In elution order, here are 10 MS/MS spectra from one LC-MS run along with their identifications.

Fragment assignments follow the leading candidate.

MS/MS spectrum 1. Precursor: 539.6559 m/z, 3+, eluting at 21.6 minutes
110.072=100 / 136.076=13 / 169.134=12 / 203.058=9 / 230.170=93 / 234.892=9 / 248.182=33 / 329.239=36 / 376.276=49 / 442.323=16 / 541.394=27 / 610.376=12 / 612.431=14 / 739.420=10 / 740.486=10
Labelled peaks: y1 +K(tmt) (376.276), y3 +AY (610.376), y4 +E (739.420), b1 +(tmt)-V (329.239), b2 +L (442.323), b3 +V (541.394), b4 +A (612.431), b5 +Q (740.486), imm. H (110.072), imm. Y (136.076), tag ion (230.170)
Candidate peptides:
  (tmt)-VLVAQHEAYK(tmt) via the M+1 peak | 0.99
Formula: C69[13C]8H124N16[15N]2O19

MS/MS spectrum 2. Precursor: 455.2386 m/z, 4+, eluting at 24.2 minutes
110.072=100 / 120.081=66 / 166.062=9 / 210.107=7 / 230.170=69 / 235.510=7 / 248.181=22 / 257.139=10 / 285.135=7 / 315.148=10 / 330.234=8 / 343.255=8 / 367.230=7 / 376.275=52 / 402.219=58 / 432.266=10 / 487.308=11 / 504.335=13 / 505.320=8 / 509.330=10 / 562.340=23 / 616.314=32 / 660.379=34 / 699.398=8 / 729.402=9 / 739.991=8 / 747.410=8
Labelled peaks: y1 +K(tmt) (376.275), y2 +E (505.320), y3 +G (562.340), y4 +H (699.398), b2 +(tmt)-GD (402.219), b4 +VD (616.314), y2-H2O (487.308), internal-HF-CO (257.139), internal-HF (285.135), imm. H (110.072), imm. F (120.081), tag ion (230.170)
Candidate peptides:
  (tmt)-GDVDFAHFHGEK(tmt) via the M+1 peak | 0.99
Formula: C77[13C]8H123N19[15N]2O23

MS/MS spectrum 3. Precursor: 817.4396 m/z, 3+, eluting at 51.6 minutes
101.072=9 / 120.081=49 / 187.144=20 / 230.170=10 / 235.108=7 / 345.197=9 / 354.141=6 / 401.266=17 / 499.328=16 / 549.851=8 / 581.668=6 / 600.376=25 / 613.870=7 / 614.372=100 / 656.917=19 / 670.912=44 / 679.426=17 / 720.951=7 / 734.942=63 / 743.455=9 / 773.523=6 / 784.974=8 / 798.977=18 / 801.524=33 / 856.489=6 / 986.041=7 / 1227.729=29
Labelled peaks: b1 +(tmt)-D (345.197), b3 +VK(tmt) (801.524), b3^2 (401.266), b5^2 +PV (499.328), b6^2 +T (549.851), b7 +E (1227.729), b7^2 (614.372), b8^2 +I (670.912), b9^2 +Q (734.942), b10^2 +Q (798.977), a3 (773.523), imm. Q (101.072), imm. F (120.081), tag ion (230.170)
Candidate peptides:
  (tmt)-DVK(tmt)PVTEIQQNGSDFTIT | 0.90
Formula: C102[13C]8H178N24[15N]2O36 | Peptide ends: one end was not made by the enzyme

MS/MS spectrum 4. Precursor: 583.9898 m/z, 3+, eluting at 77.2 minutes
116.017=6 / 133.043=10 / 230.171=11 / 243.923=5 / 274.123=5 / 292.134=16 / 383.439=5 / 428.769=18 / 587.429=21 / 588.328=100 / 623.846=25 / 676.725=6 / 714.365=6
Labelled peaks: y2 +C(cam)L (292.134), b1 +(tmt)-K(tmt) (587.429), b4^2 +PGD (428.769), b7^2 +GFD (588.328), b8^2 +A (623.846), y2-H2O (274.123), imm. C(cam) (133.043), tag ion (230.171)
Candidate peptides:
  (tmt)-K(tmt)PGDGFDAVIC(cam)L | 0.90
Formula: C73[13C]8H130N16[15N]2O22S | Peptide ends: one end was not made by the enzyme

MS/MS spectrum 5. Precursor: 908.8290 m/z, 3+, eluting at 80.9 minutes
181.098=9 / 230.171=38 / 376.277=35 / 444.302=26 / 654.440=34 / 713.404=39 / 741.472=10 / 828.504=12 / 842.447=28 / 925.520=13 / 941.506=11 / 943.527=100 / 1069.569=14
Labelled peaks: y1 +K(tmt) (376.277), y4 +SSY (713.404), y5 +E (842.447), y8 +GAV (1069.569), b2 +(tmt)-LT (444.302), b4 +PL (654.440), b5 +S (741.472), b6 +S (828.504), b7 +D (943.527), b7-H2O (925.520), tag ion (230.171)
Candidate peptides:
  (tmt)-LTPLSSDPTEVTAIGAVESSYK(tmt) via the M+1 peak | 0.90
Formula: C115[13C]8H201N25[15N]2O41

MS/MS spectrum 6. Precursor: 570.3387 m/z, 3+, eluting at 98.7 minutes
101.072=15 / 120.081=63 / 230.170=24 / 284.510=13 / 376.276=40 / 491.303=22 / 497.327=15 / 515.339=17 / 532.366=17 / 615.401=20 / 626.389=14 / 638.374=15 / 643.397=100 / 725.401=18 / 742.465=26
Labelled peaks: y1 +K(tmt) (376.276), y2 +D (491.303), y3 +F (638.374), y4 +S (725.401), b3 +(tmt)-ALT (515.339), b4 +Q (643.397), b5 +V (742.465), b3-H2O (497.327), a4 (615.401), imm. Q (101.072), imm. F (120.081), tag ion (230.170)
Candidate peptides:
  (tmt)-ALTQVLQSFDK(tmt) via the M+1 peak | 0.99
Formula: C72[13C]8H132N16[15N]2O22

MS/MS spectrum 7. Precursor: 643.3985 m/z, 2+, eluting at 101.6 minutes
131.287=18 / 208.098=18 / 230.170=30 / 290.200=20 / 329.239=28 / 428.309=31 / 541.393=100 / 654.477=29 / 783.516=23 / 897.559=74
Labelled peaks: b1 +(tmt)-V (329.239), b2 +V (428.309), b3 +L (541.393), b4 +I (654.477), b5 +E (783.516), b6 +N (897.559), tag ion (230.170)
Candidate peptides:
  (tmt)-VVLIENVASL | 0.99
Formula: C56[13C]4H105N12[15N]O17 | Peptide ends: one end was not made by the enzyme

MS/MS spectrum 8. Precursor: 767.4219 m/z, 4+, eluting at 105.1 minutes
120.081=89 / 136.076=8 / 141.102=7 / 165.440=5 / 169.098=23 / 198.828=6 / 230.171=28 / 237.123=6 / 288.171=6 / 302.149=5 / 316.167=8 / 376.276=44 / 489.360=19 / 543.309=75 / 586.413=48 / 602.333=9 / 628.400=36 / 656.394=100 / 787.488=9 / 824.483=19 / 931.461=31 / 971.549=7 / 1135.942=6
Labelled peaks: y1 +K(tmt) (376.276), y2 +I (489.360), y3 +P (586.413), y6 +GGS (787.488), b5 (543.309), b6 +I (656.394), b8 +PA (824.483), b9 +F (971.549), a6 (628.400), internal-PA-CO (141.102), internal-PA (169.098), internal-PAF (316.167), imm. F (120.081), imm. Y (136.076), tag ion (230.171)
Candidate peptides:
  (tmt)-AGGAGIPAFFTPTGYGTLIQEGGSPIK(tmt) via the M+1 peak | 0.90
Formula: C136[13C]8H223N31[15N]2O40

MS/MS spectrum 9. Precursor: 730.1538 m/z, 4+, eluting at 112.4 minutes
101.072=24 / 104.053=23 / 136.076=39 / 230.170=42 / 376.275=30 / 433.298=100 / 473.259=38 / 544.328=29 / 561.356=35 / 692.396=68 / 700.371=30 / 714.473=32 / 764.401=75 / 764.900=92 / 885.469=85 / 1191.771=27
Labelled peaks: y1 +K(tmt) (376.275), y2 +G (433.298), y3 +Q (561.356), y4 +M (692.396), b10^2 (700.371), b11^2 +Q (764.401), b13^2 +IE (885.469), y3-NH3 (544.328), imm. Q (101.072), imm. M (104.053), tag ion (230.170), b11^2 13C (764.900)
Candidate peptides:
  (tmt)-QALESERNELQIELQTLMQGK(tmt) via the M+1 peak | 0.90
Formula: C119[13C]8H216N32[15N]2O41S

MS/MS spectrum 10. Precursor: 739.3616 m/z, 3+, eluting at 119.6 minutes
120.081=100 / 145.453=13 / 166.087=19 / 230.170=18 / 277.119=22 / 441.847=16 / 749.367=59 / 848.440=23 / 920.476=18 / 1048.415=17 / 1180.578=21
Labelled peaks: y1 +F (166.087), b4 (749.367), b5 +V (848.440), b8 +AFN (1180.578), y2-H2O (277.119), imm. F (120.081), tag ion (230.170)
Candidate peptides:
  (tmt)-NFEEVAFNPANNVFVEF | 0.90
Formula: C101[13C]4H147N22[15N]O30 | Peptide ends: one end was not made by the enzyme

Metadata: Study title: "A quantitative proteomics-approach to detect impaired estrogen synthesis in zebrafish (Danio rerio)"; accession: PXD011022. The sample under study is from Danio rerio. The digest was prepared with trypsin. The peptides were measured on Q Exactive.